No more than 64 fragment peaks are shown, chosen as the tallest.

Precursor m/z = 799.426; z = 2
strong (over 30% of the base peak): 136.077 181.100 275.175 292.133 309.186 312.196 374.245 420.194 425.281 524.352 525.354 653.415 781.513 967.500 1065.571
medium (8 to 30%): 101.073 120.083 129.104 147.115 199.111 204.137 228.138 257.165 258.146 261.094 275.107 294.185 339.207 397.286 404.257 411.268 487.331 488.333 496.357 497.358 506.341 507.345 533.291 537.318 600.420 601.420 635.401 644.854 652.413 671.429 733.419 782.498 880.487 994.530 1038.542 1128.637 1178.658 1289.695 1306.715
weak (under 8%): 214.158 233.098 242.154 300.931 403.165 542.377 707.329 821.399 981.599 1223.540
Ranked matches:
1) YQQIANFTVETVGK - secure, 99%
PTMs: none | Molecular formula: C72H112N18O23 | Backbone bonds with an ion: 9 of 13 | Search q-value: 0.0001 | Observed mass: 1596.837 Da | Order not shown by the fragments: Y1-Q2, T8-E10, T11-V12
What each peak is: y1 (147.115); y2 (204.137); y4 (404.257); y7 (733.419); y8 (880.487); y9 (994.530); y10 (1065.571); y11 (1178.658); y12 (1306.715); b2 (292.133); b3 (420.194); y1-H2O (129.104); y12-NH3 (1289.695); y12-H2O(2+) (644.854); b2-NH3 (275.107); b3-NH3 (403.165); int(TVG) (258.146); immonium Q (101.073); immonium F (120.083); immonium Y (136.077)

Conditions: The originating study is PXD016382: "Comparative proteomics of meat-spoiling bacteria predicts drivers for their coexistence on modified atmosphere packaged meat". The sample: material: bacterial cells; medium: meat simulation medium; time: exponential growth phase. The protease used was trypsin. Fragmentation was carried out by HCD, with Q Exactive HF-X as the instrument.